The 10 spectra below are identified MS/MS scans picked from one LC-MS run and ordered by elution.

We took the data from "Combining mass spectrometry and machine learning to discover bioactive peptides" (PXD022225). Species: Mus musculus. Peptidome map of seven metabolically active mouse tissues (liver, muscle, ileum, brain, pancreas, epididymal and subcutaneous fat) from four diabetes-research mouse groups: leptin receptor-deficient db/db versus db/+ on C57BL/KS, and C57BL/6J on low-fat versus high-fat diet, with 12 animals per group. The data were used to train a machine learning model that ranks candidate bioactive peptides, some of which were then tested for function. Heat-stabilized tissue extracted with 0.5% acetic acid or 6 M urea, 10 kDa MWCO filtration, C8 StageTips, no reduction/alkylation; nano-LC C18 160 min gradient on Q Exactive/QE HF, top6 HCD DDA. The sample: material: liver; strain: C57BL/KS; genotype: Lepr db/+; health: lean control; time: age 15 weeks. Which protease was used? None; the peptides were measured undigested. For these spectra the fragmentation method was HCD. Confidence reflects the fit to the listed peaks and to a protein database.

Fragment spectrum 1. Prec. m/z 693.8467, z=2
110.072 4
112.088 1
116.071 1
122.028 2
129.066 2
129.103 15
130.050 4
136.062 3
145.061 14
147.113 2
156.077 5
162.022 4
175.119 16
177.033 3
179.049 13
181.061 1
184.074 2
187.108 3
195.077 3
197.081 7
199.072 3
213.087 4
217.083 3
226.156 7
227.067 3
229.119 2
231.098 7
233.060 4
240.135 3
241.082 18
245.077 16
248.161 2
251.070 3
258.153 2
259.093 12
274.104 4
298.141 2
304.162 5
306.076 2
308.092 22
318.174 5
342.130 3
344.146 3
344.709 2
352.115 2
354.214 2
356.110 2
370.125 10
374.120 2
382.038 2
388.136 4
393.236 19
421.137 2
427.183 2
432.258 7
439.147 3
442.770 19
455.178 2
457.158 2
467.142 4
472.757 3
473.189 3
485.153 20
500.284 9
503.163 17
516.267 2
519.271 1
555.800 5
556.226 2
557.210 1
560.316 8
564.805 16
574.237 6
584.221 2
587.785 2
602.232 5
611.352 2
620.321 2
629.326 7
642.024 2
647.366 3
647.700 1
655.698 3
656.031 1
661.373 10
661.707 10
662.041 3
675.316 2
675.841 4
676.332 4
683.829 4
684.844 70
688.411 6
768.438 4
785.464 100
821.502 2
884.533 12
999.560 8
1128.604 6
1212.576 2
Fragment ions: [(175.12, "y1"), (304.16, "y2"), (432.26, "y3"), (560.32, "y4"), (688.41, "y5"), (344.71, "y5^2"), (785.46, "y6"), (393.24, "y6^2"), (884.53, "y7"), (442.77, "y7^2"), (999.56, "y8"), (500.28, "y8^2"), (1128.60, "y9"), (564.81, "y9^2"), (629.33, "y10^2"), (259.09, "b2"), (388.14, "b3"), (503.16, "b4"), (602.23, "b5"), (1212.58, "b10"), (768.44, "y6-NH3"), (555.80, "y9-H2O^2"), (620.32, "y10-H2O^2"), (241.08, "b2-H2O"), (370.13, "b3-H2O"), (485.15, "b4-H2O"), (584.22, "b5-H2O"), (231.10, "a2"), (574.24, "a5"), (684.84, "precursor-H2O^2"), (217.08, "int ED-CO"), (226.16, "int PK"), (227.07, "int ED-H2O"), (245.08, "int ED"), (344.15, "int EDV"), (354.21, "int PKQ"), (356.11, "int EED-H2O"), (374.12, "int EED"), (473.19, "int EEDV"), (611.35, "int PKQKE"), (112.09, "imm(R-NH3)")]
Best candidate: EEEDVPKQKER (very high)
Error: +0.1 ppm
Residues the ladder does not order: none

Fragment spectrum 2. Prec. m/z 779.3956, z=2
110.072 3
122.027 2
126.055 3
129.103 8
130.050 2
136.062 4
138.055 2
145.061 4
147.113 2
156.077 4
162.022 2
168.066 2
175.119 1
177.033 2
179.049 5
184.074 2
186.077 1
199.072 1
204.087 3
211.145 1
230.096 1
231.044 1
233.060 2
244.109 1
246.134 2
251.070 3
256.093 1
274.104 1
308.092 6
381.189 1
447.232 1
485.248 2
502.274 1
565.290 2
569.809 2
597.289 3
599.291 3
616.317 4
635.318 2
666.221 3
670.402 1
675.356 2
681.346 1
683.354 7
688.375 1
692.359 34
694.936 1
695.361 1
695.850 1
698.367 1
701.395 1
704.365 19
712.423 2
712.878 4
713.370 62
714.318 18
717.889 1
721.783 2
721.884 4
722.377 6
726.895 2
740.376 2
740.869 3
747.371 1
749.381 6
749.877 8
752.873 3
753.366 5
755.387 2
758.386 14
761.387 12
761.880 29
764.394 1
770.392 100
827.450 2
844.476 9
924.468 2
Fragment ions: [(447.23, "y4"), (688.38, "y6"), (844.48, "y7"), (485.25, "b4"), (599.29, "b5"), (714.32, "b6"), (635.32, "b11^2"), (713.37, "b12^2"), (827.45, "y7-NH3"), (704.37, "b12-H2O^2"), (770.39, "precursor-H2O^2")]
Best candidate: [Acetyl]-ASQRNDRIQASRN (very high)
Error: -0.1 ppm
Residues the ladder does not order: A1-R4, I8-Q9, A10-S11

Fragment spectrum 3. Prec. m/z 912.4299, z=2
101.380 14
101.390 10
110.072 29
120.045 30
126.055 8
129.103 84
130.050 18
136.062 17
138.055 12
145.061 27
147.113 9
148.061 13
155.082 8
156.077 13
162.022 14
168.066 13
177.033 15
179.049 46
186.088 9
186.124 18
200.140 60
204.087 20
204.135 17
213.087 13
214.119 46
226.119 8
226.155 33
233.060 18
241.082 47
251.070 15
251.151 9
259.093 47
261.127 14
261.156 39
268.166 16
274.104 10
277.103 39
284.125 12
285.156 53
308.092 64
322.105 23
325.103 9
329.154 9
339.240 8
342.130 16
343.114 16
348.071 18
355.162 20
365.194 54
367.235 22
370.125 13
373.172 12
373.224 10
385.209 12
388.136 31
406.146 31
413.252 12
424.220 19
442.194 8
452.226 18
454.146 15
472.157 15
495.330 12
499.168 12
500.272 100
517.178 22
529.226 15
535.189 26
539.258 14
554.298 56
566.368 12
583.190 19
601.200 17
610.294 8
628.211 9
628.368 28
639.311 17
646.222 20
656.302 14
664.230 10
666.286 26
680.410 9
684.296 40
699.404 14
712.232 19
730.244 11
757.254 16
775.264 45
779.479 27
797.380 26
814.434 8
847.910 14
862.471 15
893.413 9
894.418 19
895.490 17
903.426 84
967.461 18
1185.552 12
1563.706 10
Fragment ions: [(147.11, "y1"), (204.14, "y2"), (261.16, "y3"), (424.22, "y4"), (639.31, "y6"), (967.46, "y9"), (847.91, "y17^2"), (1185.55, "b12"), (1563.71, "b15"), (129.10, "y1-H2O"), (186.12, "y2-H2O"), (903.43, "precursor-H2O^2")]
Best candidate: EGQGGTLVDRGDNTYGGK (high)
Error: +0.4 ppm
Residues the ladder does not order: G2-D9, R10-D12, N13-T14

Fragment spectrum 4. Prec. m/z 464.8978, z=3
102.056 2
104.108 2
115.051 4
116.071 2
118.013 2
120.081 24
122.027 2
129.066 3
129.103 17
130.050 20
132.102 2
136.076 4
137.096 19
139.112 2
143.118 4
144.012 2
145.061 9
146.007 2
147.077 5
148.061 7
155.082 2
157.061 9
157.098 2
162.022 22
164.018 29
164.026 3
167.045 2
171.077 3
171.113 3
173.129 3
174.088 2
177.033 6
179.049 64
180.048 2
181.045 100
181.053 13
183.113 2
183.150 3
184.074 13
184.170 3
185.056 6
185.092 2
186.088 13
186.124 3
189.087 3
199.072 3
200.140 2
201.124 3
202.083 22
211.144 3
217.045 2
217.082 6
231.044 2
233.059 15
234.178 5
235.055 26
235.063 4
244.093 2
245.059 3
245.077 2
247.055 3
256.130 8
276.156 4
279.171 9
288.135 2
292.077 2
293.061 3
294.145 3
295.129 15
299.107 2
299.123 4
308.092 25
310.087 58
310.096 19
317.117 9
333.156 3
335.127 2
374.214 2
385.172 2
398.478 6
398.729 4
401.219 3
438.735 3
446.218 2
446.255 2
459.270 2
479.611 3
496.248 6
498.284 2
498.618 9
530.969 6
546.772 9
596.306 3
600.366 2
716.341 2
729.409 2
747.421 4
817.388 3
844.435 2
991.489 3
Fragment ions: [(148.06, "y1"), (276.16, "y2"), (747.42, "y6"), (374.21, "y6^2"), (438.74, "y7^2"), (991.49, "y8"), (496.25, "y8^2"), (546.77, "y9^2"), (596.31, "y10^2"), (202.08, "b2"), (130.05, "y1-H2O"), (729.41, "y6-H2O"), (184.07, "b2-H2O"), (185.06, "b2-NH3"), (385.17, "b4-NH3"), (174.09, "a2"), (102.06, "imm(E)")]
Best candidate: SNVTDEMRIAKE (high)
Error: +0.1 ppm
Residues the ladder does not order: S1-N2, M7-A10

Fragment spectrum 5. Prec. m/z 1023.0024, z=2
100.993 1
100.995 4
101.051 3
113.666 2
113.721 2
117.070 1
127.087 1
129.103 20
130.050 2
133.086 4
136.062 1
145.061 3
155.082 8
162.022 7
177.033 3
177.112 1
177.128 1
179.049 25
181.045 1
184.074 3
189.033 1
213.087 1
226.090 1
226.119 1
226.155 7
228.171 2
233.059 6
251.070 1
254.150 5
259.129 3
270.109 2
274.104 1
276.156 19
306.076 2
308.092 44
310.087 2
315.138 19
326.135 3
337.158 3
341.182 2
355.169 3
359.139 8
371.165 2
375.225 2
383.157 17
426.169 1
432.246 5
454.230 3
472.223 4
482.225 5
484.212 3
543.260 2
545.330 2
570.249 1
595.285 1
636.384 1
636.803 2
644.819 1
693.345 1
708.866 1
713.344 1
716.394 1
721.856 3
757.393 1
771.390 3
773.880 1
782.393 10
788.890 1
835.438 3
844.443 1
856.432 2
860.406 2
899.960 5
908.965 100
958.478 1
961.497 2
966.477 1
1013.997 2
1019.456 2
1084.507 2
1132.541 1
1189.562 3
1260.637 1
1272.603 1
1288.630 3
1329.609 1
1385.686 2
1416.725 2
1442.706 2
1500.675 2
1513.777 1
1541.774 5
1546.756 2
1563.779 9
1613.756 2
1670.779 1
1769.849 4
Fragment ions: [(276.16, "y2"), (375.23, "y3"), (432.25, "y4"), (545.33, "y5"), (716.39, "y7"), (961.50, "y10"), (1563.78, "y15"), (782.39, "y15^2"), (908.97, "y18^2"), (966.48, "y19^2"), (326.14, "b3"), (383.16, "b4"), (482.23, "b5"), (1084.51, "b10"), (1329.61, "b13"), (1500.68, "b15"), (1613.76, "b16"), (1670.78, "b17"), (1769.85, "b18"), (130.05, "y1-H2O"), (259.13, "y2-NH3"), (1546.76, "y15-NH3"), (773.88, "y15-NH3^2"), (899.96, "y18-H2O^2"), (454.23, "a5"), (1014.00, "precursor-H2O^2"), (127.09, "int PG-CO"), (145.06, "int SG"), (155.08, "int PG"), (213.09, "int DP"), (228.17, "int VK"), (254.15, "int PGV"), (270.11, "int DPG"), (274.10, "int ESG")]
Best candidate: [Acetyl]-ADPGVPGRYESGTGNLGVKE (very high)
Error: +2.0 ppm
Residues the ladder does not order: P6-E10, S11-T13, G14-N15, K19-E20

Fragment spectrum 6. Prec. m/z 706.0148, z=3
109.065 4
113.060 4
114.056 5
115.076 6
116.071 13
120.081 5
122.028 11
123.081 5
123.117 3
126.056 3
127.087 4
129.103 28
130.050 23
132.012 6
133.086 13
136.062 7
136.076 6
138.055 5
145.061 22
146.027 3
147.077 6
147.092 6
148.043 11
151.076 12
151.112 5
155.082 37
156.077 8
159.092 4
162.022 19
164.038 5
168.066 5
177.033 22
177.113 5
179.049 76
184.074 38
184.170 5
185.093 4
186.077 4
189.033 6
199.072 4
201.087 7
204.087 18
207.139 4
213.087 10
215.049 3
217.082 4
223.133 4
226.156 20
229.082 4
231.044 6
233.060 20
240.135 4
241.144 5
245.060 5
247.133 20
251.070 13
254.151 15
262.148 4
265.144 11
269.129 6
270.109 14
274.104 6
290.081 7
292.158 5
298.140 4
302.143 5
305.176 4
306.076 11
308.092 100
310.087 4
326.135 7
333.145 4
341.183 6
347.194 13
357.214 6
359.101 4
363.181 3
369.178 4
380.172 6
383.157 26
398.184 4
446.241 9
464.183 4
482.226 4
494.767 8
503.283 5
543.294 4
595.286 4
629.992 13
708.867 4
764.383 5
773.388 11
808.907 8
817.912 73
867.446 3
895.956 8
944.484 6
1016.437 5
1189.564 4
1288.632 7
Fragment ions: [(347.19, "y3"), (503.28, "y5"), (817.91, "y16^2"), (867.45, "y17^2"), (895.96, "y18^2"), (944.48, "y19^2"), (629.99, "y19^3"), (114.06, "b1"), (229.08, "b2"), (326.14, "b3"), (383.16, "b4"), (482.23, "b5"), (808.91, "y16-H2O^2"), (201.09, "a2"), (298.14, "a3"), (136.08, "imm(Y)")]
Best candidate: [Acetyl]-ADPGVPGRYESGTGNLGVKEA (high)
Error: -0.3 ppm
Residues the ladder does not order: P6-L16, G17-V18, K19-A21

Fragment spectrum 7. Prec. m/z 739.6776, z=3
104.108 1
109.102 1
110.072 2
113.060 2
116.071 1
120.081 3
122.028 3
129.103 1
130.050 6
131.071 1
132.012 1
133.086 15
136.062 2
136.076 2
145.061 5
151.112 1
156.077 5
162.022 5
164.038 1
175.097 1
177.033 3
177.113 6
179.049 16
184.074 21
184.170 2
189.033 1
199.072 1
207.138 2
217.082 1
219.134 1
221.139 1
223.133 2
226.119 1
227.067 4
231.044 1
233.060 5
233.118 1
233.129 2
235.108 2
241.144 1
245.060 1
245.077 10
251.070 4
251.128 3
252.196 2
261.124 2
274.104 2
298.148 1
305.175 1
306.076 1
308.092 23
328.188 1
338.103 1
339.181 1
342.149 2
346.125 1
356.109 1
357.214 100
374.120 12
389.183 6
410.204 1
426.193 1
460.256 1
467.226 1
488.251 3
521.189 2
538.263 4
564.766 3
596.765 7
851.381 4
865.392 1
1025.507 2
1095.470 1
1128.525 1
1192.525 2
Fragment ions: [(156.08, "y1"), (851.38, "y8"), (426.19, "y8^2"), (1095.47, "y10"), (1192.53, "y11"), (596.77, "y11^2"), (865.39, "y18^2"), (261.12, "b2"), (389.18, "b3"), (488.25, "b4"), (1025.51, "b11"), (1128.53, "y11-CH4SO"), (564.77, "y11-CH4SO^2"), (233.13, "a2"), (460.26, "a4"), (110.07, "imm(H)"), (136.08, "imm(Y)")]
Best candidate: PYQVPSGPAGAPPM[Oxidation]PGGPHSYH (high)
Error: +0.0 ppm
Residues the ladder does not order: P1-Y2, P5-A11, P13-M14, P15-Y21

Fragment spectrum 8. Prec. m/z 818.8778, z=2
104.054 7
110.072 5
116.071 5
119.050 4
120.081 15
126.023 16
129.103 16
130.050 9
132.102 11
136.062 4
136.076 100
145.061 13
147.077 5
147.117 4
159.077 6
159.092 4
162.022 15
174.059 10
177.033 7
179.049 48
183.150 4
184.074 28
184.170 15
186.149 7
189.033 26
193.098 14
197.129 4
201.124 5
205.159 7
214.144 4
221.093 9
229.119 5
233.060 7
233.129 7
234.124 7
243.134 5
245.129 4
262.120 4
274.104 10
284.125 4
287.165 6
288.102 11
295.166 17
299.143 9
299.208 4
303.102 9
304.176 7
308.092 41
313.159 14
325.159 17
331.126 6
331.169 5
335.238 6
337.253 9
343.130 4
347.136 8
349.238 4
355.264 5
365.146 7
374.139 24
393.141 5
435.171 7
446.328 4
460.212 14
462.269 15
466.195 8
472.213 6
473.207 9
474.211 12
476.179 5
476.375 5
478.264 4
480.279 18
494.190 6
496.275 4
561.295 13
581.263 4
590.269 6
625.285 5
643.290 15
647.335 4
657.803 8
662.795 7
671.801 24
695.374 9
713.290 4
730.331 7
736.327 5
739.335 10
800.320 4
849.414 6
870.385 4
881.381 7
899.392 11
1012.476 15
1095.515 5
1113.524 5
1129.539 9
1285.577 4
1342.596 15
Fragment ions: [(132.10, "y1"), (295.17, "y2"), (625.29, "y6"), (713.29, "b6"), (800.32, "b7"), (899.39, "b8"), (1012.48, "b9"), (1113.52, "b10"), (1285.58, "b12"), (643.29, "b12^2"), (1342.60, "b13"), (671.80, "b13^2"), (881.38, "b8-H2O"), (1095.52, "b10-H2O"), (662.80, "b13-H2O^2"), (233.13, "a2"), (274.10, "int TGD"), (284.13, "int PGE"), (331.13, "int TGDG"), (393.14, "int GDGY"), (110.07, "imm(H)"), (136.08, "imm(Y)")]
Best candidate: YPGEEHSVLTGDGYI (very high)
Error: -0.4 ppm
Residues the ladder does not order: Y1-H6, G11-D12

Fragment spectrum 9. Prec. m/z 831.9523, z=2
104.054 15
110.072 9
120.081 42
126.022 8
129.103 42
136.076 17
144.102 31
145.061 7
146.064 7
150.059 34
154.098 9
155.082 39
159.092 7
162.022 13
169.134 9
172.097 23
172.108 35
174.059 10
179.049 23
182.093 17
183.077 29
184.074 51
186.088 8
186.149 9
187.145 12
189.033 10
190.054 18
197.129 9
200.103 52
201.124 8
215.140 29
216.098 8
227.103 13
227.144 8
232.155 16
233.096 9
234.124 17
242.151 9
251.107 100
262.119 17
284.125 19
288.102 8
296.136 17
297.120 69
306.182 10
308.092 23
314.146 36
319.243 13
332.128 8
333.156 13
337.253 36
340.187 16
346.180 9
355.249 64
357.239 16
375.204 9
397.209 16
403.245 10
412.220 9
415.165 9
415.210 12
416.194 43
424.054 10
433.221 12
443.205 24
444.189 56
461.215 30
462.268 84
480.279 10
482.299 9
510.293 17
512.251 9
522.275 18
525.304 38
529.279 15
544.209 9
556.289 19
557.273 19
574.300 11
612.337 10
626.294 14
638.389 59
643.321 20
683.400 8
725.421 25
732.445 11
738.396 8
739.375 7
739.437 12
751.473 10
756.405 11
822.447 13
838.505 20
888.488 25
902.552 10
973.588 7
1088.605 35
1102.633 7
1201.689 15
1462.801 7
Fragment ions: [(262.12, "y2"), (375.20, "y3"), (197.13, "b2"), (482.30, "b5"), (638.39, "b6"), (751.47, "b7"), (838.51, "b8"), (1102.63, "b10"), (169.13, "a2"), (136.08, "imm(Y)"), (159.09, "imm(W)")]
Best candidate: PVTAIRISYTGELGW (high)
Error: +7.4 ppm
Residues the ladder does not order: P1-V2, T3-I5, Y9-T10, G11-E12, G14-W15

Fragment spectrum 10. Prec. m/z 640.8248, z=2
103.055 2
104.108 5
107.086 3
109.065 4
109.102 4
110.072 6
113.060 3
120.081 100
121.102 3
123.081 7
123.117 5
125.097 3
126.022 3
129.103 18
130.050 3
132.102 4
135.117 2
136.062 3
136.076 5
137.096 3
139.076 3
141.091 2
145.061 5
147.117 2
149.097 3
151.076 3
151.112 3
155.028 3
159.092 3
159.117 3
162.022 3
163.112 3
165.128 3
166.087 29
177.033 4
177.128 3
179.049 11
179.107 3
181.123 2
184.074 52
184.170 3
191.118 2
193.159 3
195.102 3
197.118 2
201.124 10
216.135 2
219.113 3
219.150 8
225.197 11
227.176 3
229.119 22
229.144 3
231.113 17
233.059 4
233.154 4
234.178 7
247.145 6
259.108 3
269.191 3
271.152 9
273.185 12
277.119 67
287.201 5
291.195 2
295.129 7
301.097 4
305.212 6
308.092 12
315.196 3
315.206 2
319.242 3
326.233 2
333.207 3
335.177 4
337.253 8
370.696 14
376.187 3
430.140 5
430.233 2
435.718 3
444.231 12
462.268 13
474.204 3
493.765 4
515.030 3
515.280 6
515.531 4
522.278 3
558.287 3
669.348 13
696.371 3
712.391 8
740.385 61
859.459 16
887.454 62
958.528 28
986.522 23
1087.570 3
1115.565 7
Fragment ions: [(166.09, "y1"), (295.13, "y2"), (271.15, "b2"), (522.28, "b5"), (669.35, "b6"), (335.18, "b6^2"), (740.39, "b7"), (370.70, "b7^2"), (887.45, "b8"), (444.23, "b8^2"), (986.52, "b9"), (493.77, "b9^2"), (1115.57, "b10"), (558.29, "b10^2"), (277.12, "y2-H2O"), (376.19, "y3-H2O"), (435.72, "b8-NH3^2"), (712.39, "a7"), (859.46, "a8"), (958.53, "a9"), (1087.57, "a10"), (191.12, "int FA-CO"), (201.12, "int VE-CO"), (219.11, "int FA"), (219.15, "int FV-CO"), (229.12, "int VE"), (247.15, "int FV"), (120.08, "imm(F)")]
Best candidate: RNPPGFAFVEF (very high)
Error: +0.1 ppm
Residues the ladder does not order: R1-N2, P3-G5